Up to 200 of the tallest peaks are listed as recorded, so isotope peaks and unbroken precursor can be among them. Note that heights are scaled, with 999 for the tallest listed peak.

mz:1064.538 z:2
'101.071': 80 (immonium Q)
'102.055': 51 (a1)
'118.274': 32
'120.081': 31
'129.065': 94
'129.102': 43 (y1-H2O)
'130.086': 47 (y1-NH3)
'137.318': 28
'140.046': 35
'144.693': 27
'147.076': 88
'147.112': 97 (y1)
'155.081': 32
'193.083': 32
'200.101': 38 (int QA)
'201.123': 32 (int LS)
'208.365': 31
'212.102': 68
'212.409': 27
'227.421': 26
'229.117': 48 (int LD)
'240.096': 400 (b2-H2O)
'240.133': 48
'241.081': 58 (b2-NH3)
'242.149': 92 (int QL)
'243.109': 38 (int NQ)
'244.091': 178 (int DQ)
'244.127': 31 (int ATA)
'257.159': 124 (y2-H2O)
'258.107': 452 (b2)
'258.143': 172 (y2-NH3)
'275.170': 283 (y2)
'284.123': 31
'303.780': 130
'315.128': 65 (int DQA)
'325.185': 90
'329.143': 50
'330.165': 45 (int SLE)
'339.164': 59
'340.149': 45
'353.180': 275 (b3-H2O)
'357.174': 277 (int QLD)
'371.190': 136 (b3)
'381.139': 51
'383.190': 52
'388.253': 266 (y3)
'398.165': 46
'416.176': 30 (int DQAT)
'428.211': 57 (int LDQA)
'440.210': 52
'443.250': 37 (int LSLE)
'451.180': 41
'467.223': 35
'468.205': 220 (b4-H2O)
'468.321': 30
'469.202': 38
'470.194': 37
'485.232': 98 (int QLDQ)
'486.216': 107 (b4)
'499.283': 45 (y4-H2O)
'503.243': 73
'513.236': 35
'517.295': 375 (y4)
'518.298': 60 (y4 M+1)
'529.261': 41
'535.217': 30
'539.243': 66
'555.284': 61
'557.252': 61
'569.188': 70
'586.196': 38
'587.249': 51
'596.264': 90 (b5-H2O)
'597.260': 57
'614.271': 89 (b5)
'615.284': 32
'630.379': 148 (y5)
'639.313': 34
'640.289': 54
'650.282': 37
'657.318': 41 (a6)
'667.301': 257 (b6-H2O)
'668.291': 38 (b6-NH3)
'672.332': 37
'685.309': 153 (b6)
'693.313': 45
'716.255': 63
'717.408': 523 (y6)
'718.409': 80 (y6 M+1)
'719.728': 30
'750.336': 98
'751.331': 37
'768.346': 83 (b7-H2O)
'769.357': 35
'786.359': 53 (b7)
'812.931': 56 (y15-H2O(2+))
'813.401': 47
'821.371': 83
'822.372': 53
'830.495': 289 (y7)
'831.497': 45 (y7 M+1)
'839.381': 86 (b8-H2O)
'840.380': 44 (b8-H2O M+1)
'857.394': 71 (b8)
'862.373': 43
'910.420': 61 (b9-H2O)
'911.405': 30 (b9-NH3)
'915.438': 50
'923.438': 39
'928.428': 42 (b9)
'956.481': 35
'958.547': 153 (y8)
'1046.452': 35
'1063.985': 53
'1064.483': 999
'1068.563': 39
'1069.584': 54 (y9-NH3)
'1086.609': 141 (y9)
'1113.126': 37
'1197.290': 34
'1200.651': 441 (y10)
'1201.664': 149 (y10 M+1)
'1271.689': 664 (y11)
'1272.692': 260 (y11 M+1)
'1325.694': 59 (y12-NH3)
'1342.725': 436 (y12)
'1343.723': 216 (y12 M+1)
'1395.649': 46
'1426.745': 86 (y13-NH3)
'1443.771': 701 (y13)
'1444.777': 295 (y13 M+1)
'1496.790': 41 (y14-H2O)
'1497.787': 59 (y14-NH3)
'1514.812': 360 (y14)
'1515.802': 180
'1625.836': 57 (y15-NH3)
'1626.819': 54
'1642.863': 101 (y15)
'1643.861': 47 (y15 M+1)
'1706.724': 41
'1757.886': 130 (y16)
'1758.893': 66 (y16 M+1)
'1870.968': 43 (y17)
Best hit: EQLDQATAANQQLSLEIQK, probability 90%
Elemental formula: C89H150N26O34 | Monoisotopic mass: 2127.0808 Da | Explained intensity: 72% | Cleavages seen: 17 of 18 | Protein: Rootletin-like isoform X1 (LOC116290534, A0A6P8HCS5) | Precursor neutral mass: 2127.061 Da | Order taken from the database: E1-Q2

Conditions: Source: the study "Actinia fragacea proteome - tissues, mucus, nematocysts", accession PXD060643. Sample: Actinia fragacea. Sample details: extract: SDT buffer protein extract, trypsin digest. Digestion: trypsin. Instrument: Q Exactive HF (fragmentation by HCD).